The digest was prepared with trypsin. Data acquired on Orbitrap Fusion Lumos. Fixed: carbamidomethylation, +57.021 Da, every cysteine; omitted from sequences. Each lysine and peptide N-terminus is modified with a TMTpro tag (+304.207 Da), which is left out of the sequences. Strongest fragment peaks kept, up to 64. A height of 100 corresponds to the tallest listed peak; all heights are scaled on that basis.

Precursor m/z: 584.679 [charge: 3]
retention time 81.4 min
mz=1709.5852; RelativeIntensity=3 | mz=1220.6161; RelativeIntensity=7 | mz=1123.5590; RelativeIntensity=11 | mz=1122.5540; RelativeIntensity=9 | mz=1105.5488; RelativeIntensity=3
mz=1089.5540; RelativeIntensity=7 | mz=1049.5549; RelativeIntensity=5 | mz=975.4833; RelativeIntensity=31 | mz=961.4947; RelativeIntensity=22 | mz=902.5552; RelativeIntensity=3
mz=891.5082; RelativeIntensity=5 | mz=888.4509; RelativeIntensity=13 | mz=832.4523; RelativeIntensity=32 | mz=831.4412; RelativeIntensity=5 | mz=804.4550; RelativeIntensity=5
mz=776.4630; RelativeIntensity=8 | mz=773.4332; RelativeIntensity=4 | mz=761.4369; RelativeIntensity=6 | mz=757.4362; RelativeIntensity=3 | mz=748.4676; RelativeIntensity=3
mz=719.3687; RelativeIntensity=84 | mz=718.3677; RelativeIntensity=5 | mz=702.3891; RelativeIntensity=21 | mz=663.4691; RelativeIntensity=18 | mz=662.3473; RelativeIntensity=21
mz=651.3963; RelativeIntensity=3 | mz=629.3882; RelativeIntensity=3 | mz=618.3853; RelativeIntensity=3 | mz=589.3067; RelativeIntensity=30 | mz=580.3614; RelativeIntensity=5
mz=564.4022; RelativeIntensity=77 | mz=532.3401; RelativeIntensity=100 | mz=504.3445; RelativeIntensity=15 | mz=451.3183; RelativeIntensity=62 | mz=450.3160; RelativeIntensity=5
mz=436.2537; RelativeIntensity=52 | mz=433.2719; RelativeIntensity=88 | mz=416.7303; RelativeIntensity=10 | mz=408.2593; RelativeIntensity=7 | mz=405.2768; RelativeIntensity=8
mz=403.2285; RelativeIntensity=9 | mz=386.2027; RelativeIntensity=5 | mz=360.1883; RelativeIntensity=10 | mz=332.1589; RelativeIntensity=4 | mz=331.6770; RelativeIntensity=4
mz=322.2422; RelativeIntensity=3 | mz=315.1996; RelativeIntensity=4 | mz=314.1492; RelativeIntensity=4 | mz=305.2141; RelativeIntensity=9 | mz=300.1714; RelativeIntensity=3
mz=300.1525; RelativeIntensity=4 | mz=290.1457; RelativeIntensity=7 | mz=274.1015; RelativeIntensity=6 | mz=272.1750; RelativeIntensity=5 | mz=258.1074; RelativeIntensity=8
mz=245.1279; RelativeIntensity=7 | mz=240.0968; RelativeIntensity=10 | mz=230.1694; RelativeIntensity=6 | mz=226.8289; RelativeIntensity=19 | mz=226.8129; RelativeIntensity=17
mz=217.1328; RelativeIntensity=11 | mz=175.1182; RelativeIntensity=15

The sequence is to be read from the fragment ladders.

The neutral mass of the precursor (m/z 584.679, 3+) is 1751.015 Da.

y ions, from the C-terminus, starting at water plus a proton (19.018):
y1 451.3183: +432.3005 = K(+304.21)
y2 564.4022: +113.0839 = L/I
y3 663.4691: +99.0669 = V
End of the y ladder to MH+: 1088.55 = an open gap

b series, reading in from the N-terminus, initial value a proton (1.007):
b1 436.2537: +435.2464 = M with the terminal +304.21
b3 662.3473: +226.0936 = a mass that would fit E + P
b4 719.3687: +57.0214 = G
b5 832.4523: +113.0836 = L/I
b6 961.4947: +129.0424 = E
b7 1089.5540: +128.0593 = Q
Delta mass, final b ion to full peptide (MH+ minus water): 644.46 = an open gap

That gives M<226.0936>GLEQVLK; these steps do not settle the rest. Mass does not tell L from I, so L stands for either.

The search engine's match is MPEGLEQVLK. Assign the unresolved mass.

- PE: calculated 226.095, observed 226.0936
Its calculated mass is 1751.015 Da, and the precursor gives 1751.015.

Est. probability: 0.99
What each peak is: 719.3687 (b4), 564.4022 (y2), 451.3183 (y1), 436.2537 (b1), 832.4523 (b5), 961.4947 (b6), 662.3473 (b3), 663.4691 (y3), 305.2141 (intact tag), 1089.5540 (b7), 408.2593 (a1), 804.4550 (a5), 300.1525 (int. EGL), 902.5552 (y5-H2O)
Looks chimeric with: QVPFSGEIWIDR (3+, m/z 584.32): 175.1182 (y1), 290.1457 (y2), 403.2285 (y3), 532.3401 (b2), 589.3067 (y4), 629.3882 (b3), 702.3891 (y5), 776.4630 (b4), 888.4509 (y7), 975.4833 (y8), 1049.5549 (b7), 1122.5540 (y9)